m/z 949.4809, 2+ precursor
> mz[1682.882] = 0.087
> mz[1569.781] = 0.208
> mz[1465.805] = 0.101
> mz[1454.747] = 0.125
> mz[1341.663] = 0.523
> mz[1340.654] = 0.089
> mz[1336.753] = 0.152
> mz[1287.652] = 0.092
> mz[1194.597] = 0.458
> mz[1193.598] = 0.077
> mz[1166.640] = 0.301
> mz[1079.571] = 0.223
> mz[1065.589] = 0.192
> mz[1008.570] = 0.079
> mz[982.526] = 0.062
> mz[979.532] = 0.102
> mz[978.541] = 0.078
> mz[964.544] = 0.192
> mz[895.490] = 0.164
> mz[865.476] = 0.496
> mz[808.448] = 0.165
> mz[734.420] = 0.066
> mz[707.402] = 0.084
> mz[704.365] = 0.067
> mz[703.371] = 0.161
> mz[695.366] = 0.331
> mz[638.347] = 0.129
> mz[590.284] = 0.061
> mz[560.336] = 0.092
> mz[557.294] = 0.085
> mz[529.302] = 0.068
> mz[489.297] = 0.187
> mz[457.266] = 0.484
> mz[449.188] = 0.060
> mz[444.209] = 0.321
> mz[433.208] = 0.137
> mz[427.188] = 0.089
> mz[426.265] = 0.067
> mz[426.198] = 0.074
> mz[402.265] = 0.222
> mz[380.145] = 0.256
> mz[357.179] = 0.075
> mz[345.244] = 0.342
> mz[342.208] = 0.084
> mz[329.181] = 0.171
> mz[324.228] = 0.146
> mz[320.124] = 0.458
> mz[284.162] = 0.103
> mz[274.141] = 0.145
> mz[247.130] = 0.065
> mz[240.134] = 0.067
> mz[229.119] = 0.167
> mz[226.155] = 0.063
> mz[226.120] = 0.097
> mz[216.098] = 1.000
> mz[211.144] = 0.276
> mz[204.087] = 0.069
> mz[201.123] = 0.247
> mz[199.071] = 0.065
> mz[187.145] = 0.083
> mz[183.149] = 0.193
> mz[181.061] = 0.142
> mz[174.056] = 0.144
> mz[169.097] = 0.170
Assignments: 345.24 y3 +PPK[+4.0251], 402.27 y4 +G, 489.30 y5 +S, 560.34 y6 +A, 707.40 y7 +F, 808.45 y8 +T, 865.48 y9 +G, 964.54 y10 +V, 1079.57 y11 +D, 1194.60 y12 +D, 1341.66 y13 +F, 1454.75 y14 +L, 1569.78 y15 +D, 216.10 b2 +SQ, 329.18 b3 +L, 444.21 b4 +D, 557.29 b5 +L, 704.37 b6 +F, 199.07 b2-NH3, 426.20 b4-H2O, 427.19 b4-NH3, 529.30 a5, 201.12 int(LD-CO), 229.12 int(LD), 357.18 int(QLD)
First choice: SQLDLFDDVGTFASGPPK[+4.0251] [confident, 99%]
PTMs: a SILAC label on K18 | Chemical formula: C85H124[2H]4N20O29 | Calculated mass: 1896.9407 Da | Share of listed intensity explained: 51% | Cleavages seen: 14 of 17 | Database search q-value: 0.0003 | Species: Homo sapiens | Measured neutral mass: 1896.947 Da

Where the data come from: Sample origin: Homo sapiens. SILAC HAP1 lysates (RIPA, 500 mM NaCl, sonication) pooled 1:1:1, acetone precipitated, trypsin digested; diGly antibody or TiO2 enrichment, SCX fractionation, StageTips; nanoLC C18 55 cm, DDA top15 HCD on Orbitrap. Sample conditions: strain: HAP1; material: cells; dose: 5 µM; time: 4 hours; extract: diGly (ubiquitin remnant) peptide enrichment. Enzyme: trypsin. Recorded with HCD fragmentation (instrument: Q Exactive Plus).